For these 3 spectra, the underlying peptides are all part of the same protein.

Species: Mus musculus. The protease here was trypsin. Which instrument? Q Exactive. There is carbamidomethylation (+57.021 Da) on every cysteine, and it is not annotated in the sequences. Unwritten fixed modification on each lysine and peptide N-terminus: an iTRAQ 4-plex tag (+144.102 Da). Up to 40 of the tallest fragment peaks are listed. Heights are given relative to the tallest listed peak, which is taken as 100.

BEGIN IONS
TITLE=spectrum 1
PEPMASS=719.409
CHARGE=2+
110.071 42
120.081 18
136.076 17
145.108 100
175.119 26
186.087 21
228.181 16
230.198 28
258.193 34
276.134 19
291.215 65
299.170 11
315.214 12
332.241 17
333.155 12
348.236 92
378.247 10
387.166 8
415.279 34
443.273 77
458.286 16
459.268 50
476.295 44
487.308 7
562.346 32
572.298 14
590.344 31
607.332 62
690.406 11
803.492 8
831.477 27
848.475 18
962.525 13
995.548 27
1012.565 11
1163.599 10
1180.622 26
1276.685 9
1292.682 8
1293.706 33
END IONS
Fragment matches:
291.215	y1
348.236	y2
476.295	y3
607.332	y4
848.475	y6
995.548	y7
1180.622	y9
258.193	b1
315.214	b2
443.273	b3
590.344	b4
831.477	b6
962.525	b7
458.286	y3-H2O
459.268	y3-NH3
1163.599	y9-NH3
230.198	a1
415.279	a3
562.346	a4
803.492	a6
186.087	GQ internal
276.134	QF internal
333.155	GQF internal
120.081	immonium F
145.108	whole tag
Proposed peptide: IGQFQLMQGK
Confidence: 99%

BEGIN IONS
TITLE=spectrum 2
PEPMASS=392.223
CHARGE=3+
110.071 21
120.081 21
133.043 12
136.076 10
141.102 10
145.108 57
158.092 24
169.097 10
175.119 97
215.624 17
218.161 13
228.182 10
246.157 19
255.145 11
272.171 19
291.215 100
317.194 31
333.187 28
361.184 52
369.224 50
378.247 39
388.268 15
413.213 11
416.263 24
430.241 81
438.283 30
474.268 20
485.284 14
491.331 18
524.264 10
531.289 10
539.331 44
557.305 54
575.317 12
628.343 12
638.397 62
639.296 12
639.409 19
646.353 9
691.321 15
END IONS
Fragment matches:
175.119	y1
333.187	y3
430.241	y4
215.624	y4^2+
246.157	b1
361.184	b2
474.268	b3
575.317	b4
646.353	b5
158.092	y1-NH3
413.213	y4-NH3
557.305	b4-H2O
628.343	b5-H2O
218.161	a1
145.108	whole tag
Proposed peptide: TDLTAVPASR
Confidence: 99%

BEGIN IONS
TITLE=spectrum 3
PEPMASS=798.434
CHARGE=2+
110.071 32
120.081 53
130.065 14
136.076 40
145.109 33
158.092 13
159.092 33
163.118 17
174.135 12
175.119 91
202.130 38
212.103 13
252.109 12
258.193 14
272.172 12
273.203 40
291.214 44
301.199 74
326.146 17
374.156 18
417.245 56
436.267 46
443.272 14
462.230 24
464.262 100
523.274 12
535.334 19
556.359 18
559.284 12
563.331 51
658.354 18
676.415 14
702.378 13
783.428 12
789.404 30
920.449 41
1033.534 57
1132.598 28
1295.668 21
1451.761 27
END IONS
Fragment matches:
175.119	y1
417.245	y3
702.378	y6
789.404	y7
920.449	y8
1033.534	y9
1132.598	y10
1295.668	y11
202.130	b1
301.199	b2
464.262	b3
563.331	b4
676.415	b5
158.092	y1-NH3
174.135	a1
273.203	a2
436.267	a3
535.334	a4
136.076	immonium Y
145.109	whole tag
Proposed peptide: GVYVLMSGLDLER
Confidence: 99%

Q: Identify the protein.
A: Isovaleryl-CoA dehydrogenase, mitochondrial (Ivd, Q9JHI5).

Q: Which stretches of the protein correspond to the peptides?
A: TDLTAVPASR (212-221), GVYVLMSGLDLER (273-285), IGQFQLMQGK (317-326).

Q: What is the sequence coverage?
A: Residues covered: 33; residues in the protein: 424; coverage: 8%.